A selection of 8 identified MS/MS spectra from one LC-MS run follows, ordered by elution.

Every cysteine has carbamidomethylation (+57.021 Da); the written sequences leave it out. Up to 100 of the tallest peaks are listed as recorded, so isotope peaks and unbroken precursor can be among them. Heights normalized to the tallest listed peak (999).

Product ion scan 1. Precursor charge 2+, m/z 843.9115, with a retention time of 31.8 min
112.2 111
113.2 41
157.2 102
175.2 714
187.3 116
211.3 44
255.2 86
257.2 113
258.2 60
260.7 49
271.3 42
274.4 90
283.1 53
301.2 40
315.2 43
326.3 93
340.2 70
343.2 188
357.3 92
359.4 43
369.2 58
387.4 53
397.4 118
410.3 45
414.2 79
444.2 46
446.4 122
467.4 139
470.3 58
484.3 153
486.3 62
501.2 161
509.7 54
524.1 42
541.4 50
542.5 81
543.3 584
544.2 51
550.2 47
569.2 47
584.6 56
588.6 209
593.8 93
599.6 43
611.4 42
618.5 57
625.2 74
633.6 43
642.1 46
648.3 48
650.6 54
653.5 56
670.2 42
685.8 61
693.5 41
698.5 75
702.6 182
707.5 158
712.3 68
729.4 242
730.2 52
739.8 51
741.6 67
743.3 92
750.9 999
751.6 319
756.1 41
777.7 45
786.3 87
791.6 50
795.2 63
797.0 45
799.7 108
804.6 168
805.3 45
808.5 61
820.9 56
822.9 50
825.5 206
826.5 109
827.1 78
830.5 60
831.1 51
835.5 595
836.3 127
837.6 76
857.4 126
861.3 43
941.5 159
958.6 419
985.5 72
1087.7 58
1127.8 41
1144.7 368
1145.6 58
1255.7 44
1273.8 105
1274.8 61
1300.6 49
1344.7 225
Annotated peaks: 157.2 y1-H2O, 175.2 y1, 187.3 b2, 257.2 y2-NH3, 274.4 y2, 315.2 a3, 326.3 b3-NH3, 343.2 b3, 369.2 y3-H2O, 387.4 y3, 397.4 b4-NH3, 414.2 b4, 484.3 y4-NH3 or b9-H2O^2, 501.2 y4, 543.3 b5, 544.2 b5 13C, 588.6 y5, 593.8 b11^2, 702.6 y6, 707.5 b13^2, 712.3 b7-NH3, 729.4 b7, 750.9 y13^2, 799.7 y14-H2O^2, 830.5 y7, 857.4 b8, 941.5 y8-NH3, 958.6 y8, 985.5 b9, 1087.7 y9, 1144.7 y10, 1145.6 y10 13C, 1255.7 y11-H2O, 1273.8 y11, 1274.8 y11 13C, 1300.6 b12, 1344.7 y12
Proposed peptide: ADRAEGEQQNSNLVR - 0.99
Modified residues: none
Chemical formula: C66H111N25O27
Cleavages seen: 13 of 14
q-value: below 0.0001
Neutral mass: 1685.808 Da

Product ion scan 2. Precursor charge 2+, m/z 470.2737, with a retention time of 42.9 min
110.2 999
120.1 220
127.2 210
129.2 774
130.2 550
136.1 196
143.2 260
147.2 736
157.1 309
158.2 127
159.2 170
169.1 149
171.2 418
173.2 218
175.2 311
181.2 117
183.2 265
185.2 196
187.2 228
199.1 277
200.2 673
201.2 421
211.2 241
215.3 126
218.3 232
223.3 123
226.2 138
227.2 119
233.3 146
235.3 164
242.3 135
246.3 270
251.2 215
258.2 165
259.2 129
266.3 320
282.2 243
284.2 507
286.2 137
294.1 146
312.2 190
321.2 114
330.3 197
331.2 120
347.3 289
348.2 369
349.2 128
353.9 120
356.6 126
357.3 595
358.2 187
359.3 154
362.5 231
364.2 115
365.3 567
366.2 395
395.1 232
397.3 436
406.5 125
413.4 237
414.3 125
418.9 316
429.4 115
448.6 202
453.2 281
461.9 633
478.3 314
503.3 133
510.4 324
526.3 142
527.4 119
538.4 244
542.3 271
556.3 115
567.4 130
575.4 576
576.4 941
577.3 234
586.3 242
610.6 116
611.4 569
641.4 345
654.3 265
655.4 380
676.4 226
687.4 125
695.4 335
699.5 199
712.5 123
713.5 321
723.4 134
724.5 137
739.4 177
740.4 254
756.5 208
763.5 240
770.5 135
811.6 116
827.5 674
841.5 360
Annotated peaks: 110.2 imm(H), 120.1 imm(F), 147.2 y1, 200.2 a2, 211.2 b2-NH3, 218.3 y2, 347.3 b3-H2O or y3-H2O, 348.2 b3-NH3 or y3-NH3, 365.3 y3 or b3, 478.3 y4, 575.4 y5, 712.5 y6
Proposed peptide: NLHPIFAK - 0.99
Modified residues: none
Chemical formula: C45H70N12O10
Cleavages seen: 5 of 7
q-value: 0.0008
Neutral mass: 938.533 Da

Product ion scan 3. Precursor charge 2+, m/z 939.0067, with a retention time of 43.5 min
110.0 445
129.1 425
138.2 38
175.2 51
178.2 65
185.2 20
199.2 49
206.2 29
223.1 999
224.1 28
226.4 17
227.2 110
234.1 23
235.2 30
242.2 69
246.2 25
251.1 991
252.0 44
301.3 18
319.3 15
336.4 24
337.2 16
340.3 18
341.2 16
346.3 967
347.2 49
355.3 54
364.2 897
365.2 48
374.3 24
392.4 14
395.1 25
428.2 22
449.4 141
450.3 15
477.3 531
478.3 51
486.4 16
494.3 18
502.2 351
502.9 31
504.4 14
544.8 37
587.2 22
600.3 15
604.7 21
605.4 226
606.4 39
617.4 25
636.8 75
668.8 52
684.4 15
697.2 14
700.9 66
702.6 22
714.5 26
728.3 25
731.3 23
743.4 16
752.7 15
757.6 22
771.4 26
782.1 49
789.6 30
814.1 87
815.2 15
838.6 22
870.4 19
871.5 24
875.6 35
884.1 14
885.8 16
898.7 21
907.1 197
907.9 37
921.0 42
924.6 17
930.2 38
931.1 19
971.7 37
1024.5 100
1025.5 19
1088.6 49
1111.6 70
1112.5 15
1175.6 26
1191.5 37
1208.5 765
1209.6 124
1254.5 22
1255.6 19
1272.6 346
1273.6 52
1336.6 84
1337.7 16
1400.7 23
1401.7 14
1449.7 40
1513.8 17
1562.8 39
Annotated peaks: 175.2 y1, 223.1 a2, 234.1 b2-NH3, 246.2 y2, 251.1 b2, 346.3 b3-H2O, 364.2 b3, 365.2 b3 13C, 374.3 y3, 449.4 a4, 477.3 b4, 478.3 b4 13C, 502.2 y4, 544.8 y9^2, 605.4 b5, 606.4 b5 13C, 636.8 y11^2, 684.4 b6-H2O, 700.9 y12^2, 702.6 b6, 731.3 y6, 771.4 b7-H2O, 789.6 b7, 814.1 y14^2, 971.7 a9, 1088.6 y9, 1175.6 y10, 1254.5 y11-H2O, 1272.6 y11, 1273.6 y11 13C, 1400.7 y12, 1401.7 y12 13C
Proposed peptide: HILLKPSPIM[Oxidation]NDQQAR - 0.99
Modified residues: oxidation on M10
Chemical formula: C81H137N25O24S
Cleavages seen: 11 of 15
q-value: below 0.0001
Neutral mass: 1875.999 Da

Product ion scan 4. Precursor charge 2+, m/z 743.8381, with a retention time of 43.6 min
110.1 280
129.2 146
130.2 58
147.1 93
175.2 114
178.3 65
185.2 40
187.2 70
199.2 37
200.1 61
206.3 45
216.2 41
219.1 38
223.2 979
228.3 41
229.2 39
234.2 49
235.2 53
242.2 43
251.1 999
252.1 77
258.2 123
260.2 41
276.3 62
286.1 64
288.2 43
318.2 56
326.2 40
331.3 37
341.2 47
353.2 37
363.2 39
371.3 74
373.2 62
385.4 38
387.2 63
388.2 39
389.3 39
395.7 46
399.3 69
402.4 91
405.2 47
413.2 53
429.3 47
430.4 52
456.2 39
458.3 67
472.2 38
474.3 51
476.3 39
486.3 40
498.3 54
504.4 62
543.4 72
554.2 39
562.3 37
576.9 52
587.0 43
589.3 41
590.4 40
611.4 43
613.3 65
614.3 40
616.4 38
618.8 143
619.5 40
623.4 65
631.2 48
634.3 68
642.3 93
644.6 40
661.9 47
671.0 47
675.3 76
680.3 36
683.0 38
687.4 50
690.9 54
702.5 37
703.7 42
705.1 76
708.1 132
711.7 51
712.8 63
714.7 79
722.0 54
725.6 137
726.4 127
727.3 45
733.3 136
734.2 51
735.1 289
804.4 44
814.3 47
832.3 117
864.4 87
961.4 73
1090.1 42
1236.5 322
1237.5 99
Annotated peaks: 129.2 y1-H2O, 147.1 y1, 223.2 a2, 251.1 b2, 258.2 y2-H2O, 276.3 y2, 387.2 y3-H2O, 405.2 y3, 486.3 y4-H2O, 504.4 y4, 618.8 y10^2, 623.4 b5, 735.1 parent-H2O^2, 864.4 y7, 961.4 y8-H2O, 1236.5 y10, 1237.5 y10 13C
Proposed peptide: HLPCDTCVVEEK - 0.99
Modified residues: only the fixed ones
Chemical formula: C61H99N17O22S2
Cleavages seen: 6 of 11
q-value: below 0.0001
Neutral mass: 1485.662 Da

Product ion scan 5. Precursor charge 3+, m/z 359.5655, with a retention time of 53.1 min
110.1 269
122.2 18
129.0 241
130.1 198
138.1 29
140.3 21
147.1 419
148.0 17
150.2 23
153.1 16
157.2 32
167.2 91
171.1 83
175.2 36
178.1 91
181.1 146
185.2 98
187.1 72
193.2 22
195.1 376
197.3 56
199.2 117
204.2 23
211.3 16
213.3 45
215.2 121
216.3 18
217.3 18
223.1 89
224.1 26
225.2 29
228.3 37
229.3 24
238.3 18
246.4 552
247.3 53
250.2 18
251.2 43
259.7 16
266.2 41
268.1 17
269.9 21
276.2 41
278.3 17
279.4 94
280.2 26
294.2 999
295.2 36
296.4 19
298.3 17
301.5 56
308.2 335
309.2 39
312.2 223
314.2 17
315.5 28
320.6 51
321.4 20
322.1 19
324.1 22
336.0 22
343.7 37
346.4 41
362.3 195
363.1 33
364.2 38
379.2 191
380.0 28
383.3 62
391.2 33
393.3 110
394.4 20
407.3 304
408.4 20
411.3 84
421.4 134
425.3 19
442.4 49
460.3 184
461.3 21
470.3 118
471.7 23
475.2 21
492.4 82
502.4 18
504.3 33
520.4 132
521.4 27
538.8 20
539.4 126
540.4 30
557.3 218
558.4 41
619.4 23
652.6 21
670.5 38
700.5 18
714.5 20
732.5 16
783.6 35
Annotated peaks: 110.1 imm(H), 129.0 a2 or y1-H2O, 147.1 y1, 157.2 b2, 266.2 a3, 279.4 y5^2, 294.2 b3, 379.2 a4, 407.3 b4, 408.4 b4 13C, 460.3 y4, 461.3 y4 13C, 520.4 b5, 521.4 b5 13C, 557.3 y5, 558.4 y5 13C, 670.5 y6, 783.6 y7
Proposed peptide: VGHILPTLVK - 0.99
Modified residues: none
Chemical formula: C51H89N13O12
Cleavages seen: 6 of 9
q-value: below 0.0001
From protein: Uncharacterized protein (SPN3US_0103, G5DEJ6)
Neutral mass: 1075.675 Da

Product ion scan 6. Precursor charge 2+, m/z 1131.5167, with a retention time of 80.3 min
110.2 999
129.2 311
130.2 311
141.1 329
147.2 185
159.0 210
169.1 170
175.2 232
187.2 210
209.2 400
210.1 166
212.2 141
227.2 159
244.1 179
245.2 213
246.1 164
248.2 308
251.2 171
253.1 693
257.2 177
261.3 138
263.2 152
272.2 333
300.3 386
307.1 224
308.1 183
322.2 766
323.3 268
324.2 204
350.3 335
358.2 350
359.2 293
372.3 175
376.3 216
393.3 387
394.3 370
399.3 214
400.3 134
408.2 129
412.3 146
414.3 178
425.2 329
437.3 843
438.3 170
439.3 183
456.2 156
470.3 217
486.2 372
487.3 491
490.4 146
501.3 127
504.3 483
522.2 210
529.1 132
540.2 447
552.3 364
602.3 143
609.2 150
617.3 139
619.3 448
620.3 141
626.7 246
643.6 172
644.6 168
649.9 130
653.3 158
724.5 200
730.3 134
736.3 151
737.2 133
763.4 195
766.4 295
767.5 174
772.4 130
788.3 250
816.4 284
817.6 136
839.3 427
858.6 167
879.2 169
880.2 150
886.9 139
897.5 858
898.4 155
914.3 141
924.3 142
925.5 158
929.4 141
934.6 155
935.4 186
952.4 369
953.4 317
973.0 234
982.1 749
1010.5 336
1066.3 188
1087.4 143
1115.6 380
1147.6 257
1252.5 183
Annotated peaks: 110.2 imm(H), 129.2 y1-H2O, 147.2 y1, 159.0 imm(W), 248.2 y2, 272.2 a2, 300.3 b2, 376.3 y3, 437.3 b3, 438.3 b3 13C, 504.3 y4, 552.3 b4, 602.3 y5-NH3, 609.2 b5, 619.3 y5, 620.3 y5 13C, 766.4 y6, 767.5 y6 13C, 839.3 b7, 897.5 y7, 898.4 y7 13C, 952.4 b8, 982.1 y16^2, 1010.5 y8, 1115.6 b9, 1147.6 y9, 1252.5 b10
Proposed peptide: LWHDGDDLYHIMFDQQTK - 0.99
Modified residues: none
Chemical formula: C102H144N26O31S
Cleavages seen: 15 of 17
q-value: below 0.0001
Neutral mass: 2261.019 Da

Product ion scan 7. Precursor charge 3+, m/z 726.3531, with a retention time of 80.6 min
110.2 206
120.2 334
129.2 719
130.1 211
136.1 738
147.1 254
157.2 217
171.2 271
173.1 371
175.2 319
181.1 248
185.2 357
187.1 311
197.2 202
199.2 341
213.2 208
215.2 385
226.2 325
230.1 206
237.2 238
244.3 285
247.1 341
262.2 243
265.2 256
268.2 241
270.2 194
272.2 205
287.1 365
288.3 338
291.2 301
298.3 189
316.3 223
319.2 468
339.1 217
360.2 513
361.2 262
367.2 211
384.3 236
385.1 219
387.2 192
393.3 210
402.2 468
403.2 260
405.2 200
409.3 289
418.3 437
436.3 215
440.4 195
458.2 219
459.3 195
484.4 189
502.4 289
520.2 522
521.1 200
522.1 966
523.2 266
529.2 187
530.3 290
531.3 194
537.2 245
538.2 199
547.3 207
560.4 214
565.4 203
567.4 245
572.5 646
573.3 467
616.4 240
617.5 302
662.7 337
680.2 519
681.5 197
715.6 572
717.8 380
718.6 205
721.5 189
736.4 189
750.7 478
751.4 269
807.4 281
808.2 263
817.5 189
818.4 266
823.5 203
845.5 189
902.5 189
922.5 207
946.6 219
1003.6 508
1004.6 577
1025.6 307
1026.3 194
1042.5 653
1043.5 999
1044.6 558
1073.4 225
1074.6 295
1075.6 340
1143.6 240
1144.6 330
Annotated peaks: 110.2 imm(H), 120.2 imm(F), 136.1 imm(Y), 157.2 y1-H2O, 173.1 b2, 175.2 y1, 270.2 b3-NH3, 272.2 y2-NH3, 287.1 b3, 384.3 b4-H2O, 402.2 b4, 418.3 y3-H2O, 436.3 y3, 565.4 b5, 567.4 y4, 572.5 y9^2, 750.7 y13^2, 817.5 y6, 1042.5 y8, 1143.6 y9
Proposed peptide: DGNDYLAATITPQHLMFNR - 0.99
Modified residues: none
Chemical formula: C95H145N27O30S
Cleavages seen: 11 of 18
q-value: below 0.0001
Neutral mass: 2176.037 Da

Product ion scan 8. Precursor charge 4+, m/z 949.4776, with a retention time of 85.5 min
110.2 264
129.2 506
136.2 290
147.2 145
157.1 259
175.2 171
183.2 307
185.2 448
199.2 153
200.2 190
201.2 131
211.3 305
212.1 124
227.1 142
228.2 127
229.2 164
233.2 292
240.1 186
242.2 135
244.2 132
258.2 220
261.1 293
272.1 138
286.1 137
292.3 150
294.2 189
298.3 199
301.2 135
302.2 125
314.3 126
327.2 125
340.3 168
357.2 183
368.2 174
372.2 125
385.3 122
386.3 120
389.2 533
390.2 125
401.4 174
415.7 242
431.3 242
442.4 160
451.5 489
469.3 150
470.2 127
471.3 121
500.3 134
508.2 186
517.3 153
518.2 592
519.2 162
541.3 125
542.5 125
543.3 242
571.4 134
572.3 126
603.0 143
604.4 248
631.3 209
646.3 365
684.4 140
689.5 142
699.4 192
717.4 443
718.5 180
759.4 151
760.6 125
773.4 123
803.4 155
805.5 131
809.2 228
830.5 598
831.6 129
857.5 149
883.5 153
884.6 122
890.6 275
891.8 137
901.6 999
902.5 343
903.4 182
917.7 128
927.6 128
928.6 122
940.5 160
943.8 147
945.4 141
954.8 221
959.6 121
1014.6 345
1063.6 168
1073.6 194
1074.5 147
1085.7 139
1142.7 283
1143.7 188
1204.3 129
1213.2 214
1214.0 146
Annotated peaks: 110.2 imm(H), 129.2 y1-H2O, 136.2 imm(Y), 147.2 y1, 294.2 y2, 431.3 y3, 451.5 b9^2, 500.3 b5-NH3 or y4-H2O, 517.3 b5, 518.2 y4, 519.2 y4 13C, 543.3 b11^2, 604.4 b6, 631.3 y5, 689.5 a7, 717.4 b7, 718.5 b7 13C, 759.4 y6, 830.5 y7 or b8, 883.5 b9-H2O, 890.6 y15^2, 901.6 b9, 902.5 b9 13C, 959.6 y8, 1014.6 b10, 1073.6 y9, 1074.5 y9 13C, 1085.7 b11 or b21^2, 1142.7 b12, 1143.7 b12 13C, 1213.2 y20^2
Proposed peptide: KTSSLSILAIAGVEPYQEKPGEEYMNEAQLSHFK - 0.99
Modified residues: none
Chemical formula: C169H264N42O55S
Cleavages seen: 17 of 33
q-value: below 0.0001
Neutral mass: 3793.881 Da

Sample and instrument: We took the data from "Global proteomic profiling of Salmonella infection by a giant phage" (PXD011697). Sampled organism(s): Salmonella phage SPN3US. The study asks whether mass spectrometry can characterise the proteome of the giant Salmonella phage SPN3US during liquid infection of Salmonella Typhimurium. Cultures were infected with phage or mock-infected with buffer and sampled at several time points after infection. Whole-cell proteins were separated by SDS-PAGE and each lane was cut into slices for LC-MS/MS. Experimental condition: material: cells; medium: M9CA medium with glucose. The sample was digested using trypsin. The mass spectrometer used for acquisition was Orbitrap Fusion Lumos. The fragment scans are low resolution (about ±0.5 m/z).